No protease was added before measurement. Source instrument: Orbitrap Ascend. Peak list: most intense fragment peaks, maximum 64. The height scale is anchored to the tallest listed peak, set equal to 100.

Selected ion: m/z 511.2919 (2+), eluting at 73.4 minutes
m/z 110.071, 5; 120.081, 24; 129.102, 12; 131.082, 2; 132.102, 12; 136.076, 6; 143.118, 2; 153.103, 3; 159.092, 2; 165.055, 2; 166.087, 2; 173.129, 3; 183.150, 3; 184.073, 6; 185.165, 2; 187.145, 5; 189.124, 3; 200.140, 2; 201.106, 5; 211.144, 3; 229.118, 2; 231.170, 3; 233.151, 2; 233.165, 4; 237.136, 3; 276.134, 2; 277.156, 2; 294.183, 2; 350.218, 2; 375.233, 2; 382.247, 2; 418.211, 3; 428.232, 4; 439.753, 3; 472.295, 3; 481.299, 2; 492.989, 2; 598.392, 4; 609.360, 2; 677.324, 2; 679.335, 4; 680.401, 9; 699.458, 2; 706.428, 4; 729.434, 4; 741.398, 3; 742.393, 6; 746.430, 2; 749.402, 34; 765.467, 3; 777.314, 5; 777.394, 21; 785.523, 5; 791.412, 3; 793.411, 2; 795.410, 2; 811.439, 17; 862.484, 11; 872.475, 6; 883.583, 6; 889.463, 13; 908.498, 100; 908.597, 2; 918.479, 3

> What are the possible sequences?
1. IPMAKSYVL | 0.99

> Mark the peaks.
y1: 132.10
imm(Y): 136.08
a2: 183.15
b2: 211.14
y2: 231.17
internal MAKS: 418.21
internal PMAK: 428.23
y5: 609.36
y6: 680.40
b7: 791.41
y7: 811.44
b8-H2O: 872.48
y8: 908.50